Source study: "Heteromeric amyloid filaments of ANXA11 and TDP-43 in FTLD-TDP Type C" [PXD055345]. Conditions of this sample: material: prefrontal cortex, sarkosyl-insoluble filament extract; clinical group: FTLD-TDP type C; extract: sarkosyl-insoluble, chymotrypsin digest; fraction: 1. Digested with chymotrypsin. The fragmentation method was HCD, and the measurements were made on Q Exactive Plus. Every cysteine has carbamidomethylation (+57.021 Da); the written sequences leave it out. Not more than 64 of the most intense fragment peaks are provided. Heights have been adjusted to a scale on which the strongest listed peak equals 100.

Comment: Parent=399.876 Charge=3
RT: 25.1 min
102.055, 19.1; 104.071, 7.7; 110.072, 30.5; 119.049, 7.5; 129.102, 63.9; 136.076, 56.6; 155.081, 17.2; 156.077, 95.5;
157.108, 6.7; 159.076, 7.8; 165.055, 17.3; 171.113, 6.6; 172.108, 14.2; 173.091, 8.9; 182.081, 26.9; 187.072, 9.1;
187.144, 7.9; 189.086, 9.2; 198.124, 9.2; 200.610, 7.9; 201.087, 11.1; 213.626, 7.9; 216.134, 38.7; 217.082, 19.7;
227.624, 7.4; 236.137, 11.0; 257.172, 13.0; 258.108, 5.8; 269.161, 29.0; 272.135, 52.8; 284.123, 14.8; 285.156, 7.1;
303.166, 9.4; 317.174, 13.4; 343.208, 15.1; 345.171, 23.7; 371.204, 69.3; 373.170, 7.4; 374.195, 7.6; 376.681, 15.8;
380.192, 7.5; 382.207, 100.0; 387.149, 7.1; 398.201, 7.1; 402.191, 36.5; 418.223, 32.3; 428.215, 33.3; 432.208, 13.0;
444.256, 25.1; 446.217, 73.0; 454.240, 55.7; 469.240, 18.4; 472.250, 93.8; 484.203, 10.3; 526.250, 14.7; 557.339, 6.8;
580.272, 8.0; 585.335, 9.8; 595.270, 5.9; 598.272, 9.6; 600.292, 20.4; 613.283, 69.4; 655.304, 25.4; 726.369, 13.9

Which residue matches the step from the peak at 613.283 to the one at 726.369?
The observed gap, 113.086, agrees with the residue mass of leucine or isoleucine (L/I), 113.084.

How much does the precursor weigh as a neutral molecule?
The calculation (m/z − 1.00728) × 3 returns 1196.606 Da.

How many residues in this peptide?
Peptide length = 10 residues.

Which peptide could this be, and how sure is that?
RDVTISKSEY
Posterior probability: 0.99

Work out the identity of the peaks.
102.055: E immonium; 136.076: Y immonium; 182.081: y1; 227.624: b4-H2O^2; 272.135: b2; 285.156: int(SKS-H2O); 303.166: int(SKS); 343.208: a3; 371.204: b3; 432.208: int(SKSE); 444.256: a4; 454.240: b4-H2O; 472.250: b4; 526.250: y4; 557.339: a5; 585.335: b5; 595.270: y5-H2O; 613.283: y5; 726.369: y6

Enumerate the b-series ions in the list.
b2, b3, b4 and b5.

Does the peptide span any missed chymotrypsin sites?
Missed cleavages: none.

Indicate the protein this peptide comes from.
Phytanoyl-CoA dioxygenase, peroxisomal (PHYH, O14832), residues 102 to 111.